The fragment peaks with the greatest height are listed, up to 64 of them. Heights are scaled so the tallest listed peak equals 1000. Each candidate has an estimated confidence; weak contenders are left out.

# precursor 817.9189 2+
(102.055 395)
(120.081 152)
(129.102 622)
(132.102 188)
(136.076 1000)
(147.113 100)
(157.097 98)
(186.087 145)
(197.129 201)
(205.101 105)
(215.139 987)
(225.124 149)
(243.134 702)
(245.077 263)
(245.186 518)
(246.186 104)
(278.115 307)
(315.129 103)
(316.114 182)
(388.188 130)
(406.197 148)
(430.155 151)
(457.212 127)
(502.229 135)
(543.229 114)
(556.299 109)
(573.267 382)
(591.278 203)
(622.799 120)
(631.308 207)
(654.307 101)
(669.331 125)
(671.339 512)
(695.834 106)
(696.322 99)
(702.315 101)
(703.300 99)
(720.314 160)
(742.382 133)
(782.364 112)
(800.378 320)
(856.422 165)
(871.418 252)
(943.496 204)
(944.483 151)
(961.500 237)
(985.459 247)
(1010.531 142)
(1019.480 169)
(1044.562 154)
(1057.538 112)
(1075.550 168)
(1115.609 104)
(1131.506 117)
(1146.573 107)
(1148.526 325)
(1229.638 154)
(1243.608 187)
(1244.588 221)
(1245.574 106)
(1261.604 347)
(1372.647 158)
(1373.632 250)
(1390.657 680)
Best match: ELYNAEKLNADEIL
Probability correct: 99%
Runners-up: none close
Mods: none
Elemental formula: C72H115N17O26
Calculated mass: 1633.8199 Da
Precursor error: +2.0 ppm
Backbone bonds with an ion: 11 of 13
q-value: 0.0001
Species: Methanococcus maripaludis
Marked peaks:
a1+: 102.055
y1+: 132.102
Imm-Y: 136.076
int NA: 186.087
a2+: 215.139
b2-H2O+: 225.124
b2+: 243.134
int DE: 245.077
y2+: 245.186
int YN: 278.115
int NAE: 315.129
int ADE: 316.114
b3-H2O+: 388.188
b3+: 406.197
int NADE: 430.155
b4-H2O+: 502.229
b5-H2O+: 573.267
b5+: 591.278
b11-NH3++: 622.799
b11++: 631.308
b12++: 695.834
b6-H2O+: 702.315
b6-NH3+: 703.300
b6+: 720.314
b8-H2O+: 943.496
b8-NH3+: 944.483
b8+: 961.500
y9+: 1044.562
b9-H2O+: 1057.538
b9+: 1075.550
y10+: 1115.609
b10+: 1146.573
y11+: 1229.638
b11-H2O+: 1243.608
b11-NH3+: 1244.588
b11+: 1261.604
b12-H2O+: 1372.647
b12-NH3+: 1373.632
b12+: 1390.657

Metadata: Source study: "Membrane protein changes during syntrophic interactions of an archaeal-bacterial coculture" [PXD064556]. Species in the dataset: Nitratidesulfovibrio vulgaris str. Hildenborough and Methanococcus maripaludis S2. Conditions of this sample: treatment: monoculture; material: whole cells; medium: CCMA medium, anaerobic, 37 °C; time: stationary phase. The peptides result from digestion with trypsin. Instrument used: Orbitrap Exploris 480. Fragmentation used: HCD.